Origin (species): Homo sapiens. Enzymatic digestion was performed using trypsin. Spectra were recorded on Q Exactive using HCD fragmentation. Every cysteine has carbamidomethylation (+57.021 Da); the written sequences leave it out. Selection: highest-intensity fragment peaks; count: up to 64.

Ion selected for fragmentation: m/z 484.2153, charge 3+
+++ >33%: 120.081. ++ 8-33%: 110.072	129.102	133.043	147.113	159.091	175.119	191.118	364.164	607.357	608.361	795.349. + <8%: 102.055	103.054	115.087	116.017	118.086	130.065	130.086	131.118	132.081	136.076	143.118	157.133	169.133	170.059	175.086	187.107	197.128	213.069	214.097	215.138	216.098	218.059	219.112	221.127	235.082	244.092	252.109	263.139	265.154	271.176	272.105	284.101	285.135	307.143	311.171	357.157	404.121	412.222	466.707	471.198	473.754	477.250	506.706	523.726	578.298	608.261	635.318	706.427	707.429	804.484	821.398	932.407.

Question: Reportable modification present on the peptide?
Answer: No modifications to list.

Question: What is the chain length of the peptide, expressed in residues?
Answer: A total of 12 residues.

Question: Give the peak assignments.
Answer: 110.072 is H immonium | 120.081 is F immonium | 129.102 is y1-H2O | 130.086 is y1-NH3 | 133.043 is C(cam) immonium | 147.113 is y1 | 159.091 is W immonium | 191.118 is a2 | 197.128 is int(TL-H2O) | 215.138 is int(TL) | 218.059 is int(GC) | 219.112 is b2 | 252.109 is int(NH) | 307.143 is y2 | 357.157 is b6++ | 364.164 is y3 | 466.707 is y8++ | 477.250 is y4 | 523.726 is y9++ | 578.298 is y5 | 795.349 is y7 | 932.407 is y8

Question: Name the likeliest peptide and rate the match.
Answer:
- AFWNHGCTLGCK | 99%

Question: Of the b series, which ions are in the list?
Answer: b2 and b6.